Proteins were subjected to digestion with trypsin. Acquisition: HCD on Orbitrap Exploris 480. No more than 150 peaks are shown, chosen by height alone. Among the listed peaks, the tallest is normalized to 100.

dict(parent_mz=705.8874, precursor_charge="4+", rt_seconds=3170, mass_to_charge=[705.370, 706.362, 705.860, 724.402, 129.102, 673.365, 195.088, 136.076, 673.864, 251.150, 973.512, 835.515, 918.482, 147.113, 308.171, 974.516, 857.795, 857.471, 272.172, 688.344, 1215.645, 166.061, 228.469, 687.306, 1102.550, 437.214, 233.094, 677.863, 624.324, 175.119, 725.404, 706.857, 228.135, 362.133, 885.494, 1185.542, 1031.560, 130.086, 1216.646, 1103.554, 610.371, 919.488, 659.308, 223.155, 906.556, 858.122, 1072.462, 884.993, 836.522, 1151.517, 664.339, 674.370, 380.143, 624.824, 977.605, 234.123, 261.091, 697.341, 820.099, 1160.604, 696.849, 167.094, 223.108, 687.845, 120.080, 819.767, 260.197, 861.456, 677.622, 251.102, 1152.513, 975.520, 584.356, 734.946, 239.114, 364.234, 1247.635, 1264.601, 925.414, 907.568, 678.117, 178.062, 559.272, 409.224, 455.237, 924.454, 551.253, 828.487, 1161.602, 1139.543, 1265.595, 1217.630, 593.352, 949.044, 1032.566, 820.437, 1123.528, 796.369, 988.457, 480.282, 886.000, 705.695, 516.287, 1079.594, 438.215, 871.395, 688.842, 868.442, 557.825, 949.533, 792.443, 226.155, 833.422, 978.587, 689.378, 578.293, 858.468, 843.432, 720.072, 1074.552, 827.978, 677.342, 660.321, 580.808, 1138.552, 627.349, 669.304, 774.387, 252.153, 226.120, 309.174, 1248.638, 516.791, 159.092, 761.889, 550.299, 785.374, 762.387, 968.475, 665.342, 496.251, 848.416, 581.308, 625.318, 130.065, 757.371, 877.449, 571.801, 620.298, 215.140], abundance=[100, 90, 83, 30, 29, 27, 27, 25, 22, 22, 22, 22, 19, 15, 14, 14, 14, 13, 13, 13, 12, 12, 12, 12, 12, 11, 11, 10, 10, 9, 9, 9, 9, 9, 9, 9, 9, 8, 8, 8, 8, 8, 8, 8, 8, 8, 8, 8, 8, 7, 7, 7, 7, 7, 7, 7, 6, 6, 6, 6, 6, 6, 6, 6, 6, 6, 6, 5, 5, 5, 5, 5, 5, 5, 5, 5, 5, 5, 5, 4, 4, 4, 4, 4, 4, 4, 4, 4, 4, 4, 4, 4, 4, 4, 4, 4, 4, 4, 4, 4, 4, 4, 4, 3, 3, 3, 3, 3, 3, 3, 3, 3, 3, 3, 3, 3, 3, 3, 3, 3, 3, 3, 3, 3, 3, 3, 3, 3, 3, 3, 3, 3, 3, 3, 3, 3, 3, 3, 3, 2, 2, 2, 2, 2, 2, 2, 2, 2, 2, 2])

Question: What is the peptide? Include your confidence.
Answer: IHIGENPYKNADGLIAHAAPKPPQLR
Confidence in the match: 99%

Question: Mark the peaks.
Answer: 136.08 = Imm-Y, 175.12 = y_1, 223.16 = a_2, 251.15 = b_2, 252.15 = b_2 13C, 308.17 = int(HIG), 309.17 = int(HIG) 13C, 364.23 = b_3, 437.21 = int(HIGE), 438.22 = int(HIGE) 13C, 550.30 = b_5, 557.83 = y_10^2, 593.35 = y_11^2, 610.37 = y_5, 664.34 = b_6, 665.34 = b_6 13C, 734.95 = y_14^2, 761.89 = b_14^2, 762.39 = b_14^2 13C, 792.44 = y_15^2, 819.77 = y_23^3, 820.10 = y_23^3 13C, 820.44 = y_23^3 13C2, 827.98 = y_16^2, 828.49 = y_16^2 13C, 835.52 = y_7, 836.52 = y_7 13C, 857.47 = y_24^3, 884.99 = y_17^2, 885.49 = y_17^2 13C, 886.00 = y_17^2 13C2, 906.56 = y_8, 924.45 = b_8, 949.04 = y_18^2, 977.61 = y_9
Looks chimeric with: YSELGHPFGYLK/2 at m/z 705.86, with 147.11 = y_1, 251.10 = b_2, 260.20 = y_2, 380.14 = b_3, 480.28 = y_4, 627.35 = y_5, 687.31 = b_6, 724.40 = y_6, 918.48 = y_8, 988.46 = b_9, 1151.52 = b_10, 1160.60 = y_10, 1247.64 = y_11, 1264.60 = b_11